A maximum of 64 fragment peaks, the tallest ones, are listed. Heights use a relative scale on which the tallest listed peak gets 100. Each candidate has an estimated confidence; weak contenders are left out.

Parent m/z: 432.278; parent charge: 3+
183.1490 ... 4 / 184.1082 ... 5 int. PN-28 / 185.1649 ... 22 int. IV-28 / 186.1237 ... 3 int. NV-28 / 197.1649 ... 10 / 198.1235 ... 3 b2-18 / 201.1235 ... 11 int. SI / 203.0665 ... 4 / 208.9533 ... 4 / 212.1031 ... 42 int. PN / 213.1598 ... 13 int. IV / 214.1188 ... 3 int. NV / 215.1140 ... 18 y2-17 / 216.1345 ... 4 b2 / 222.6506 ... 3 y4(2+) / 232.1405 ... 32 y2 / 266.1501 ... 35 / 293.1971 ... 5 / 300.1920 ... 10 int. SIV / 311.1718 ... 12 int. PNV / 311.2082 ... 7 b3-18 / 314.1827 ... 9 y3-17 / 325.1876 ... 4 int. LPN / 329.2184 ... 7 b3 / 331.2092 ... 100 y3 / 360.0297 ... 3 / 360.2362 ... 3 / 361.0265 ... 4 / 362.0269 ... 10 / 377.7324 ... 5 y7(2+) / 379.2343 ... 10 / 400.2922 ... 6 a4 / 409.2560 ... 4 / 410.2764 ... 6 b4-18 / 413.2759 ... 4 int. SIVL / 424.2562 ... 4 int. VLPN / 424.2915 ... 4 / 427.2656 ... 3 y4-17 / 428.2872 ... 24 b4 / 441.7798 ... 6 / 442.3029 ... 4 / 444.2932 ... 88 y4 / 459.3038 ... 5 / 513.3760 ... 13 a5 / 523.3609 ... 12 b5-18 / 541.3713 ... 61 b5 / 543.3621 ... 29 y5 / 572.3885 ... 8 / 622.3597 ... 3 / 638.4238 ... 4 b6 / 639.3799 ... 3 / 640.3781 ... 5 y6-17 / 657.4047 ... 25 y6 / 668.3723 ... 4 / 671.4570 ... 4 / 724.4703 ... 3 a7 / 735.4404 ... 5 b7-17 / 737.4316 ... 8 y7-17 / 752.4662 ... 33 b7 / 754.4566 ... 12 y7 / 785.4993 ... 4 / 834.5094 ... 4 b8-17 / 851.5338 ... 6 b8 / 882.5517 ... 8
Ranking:
  KSIVLPNVLVGR | 99%
Formula: C59H107N17O15; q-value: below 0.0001; Source protein: arsenite-transporting ATPase (CT1939, Q8KB52); Position in protein: 355-366; Protein's organism: Chlorobaculum tepidum; Residues whose order the peaks leave open: K1-S2, G11-R12

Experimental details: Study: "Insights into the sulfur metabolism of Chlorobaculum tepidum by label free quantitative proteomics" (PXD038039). Organism(s): Chlorobaculum tepidum TLS. Conditions of this sample: material: whole cell lysate; time: 40 hours post incubation. The peptides come from proteins digested with trypsin. Fragment ions were generated by HCD.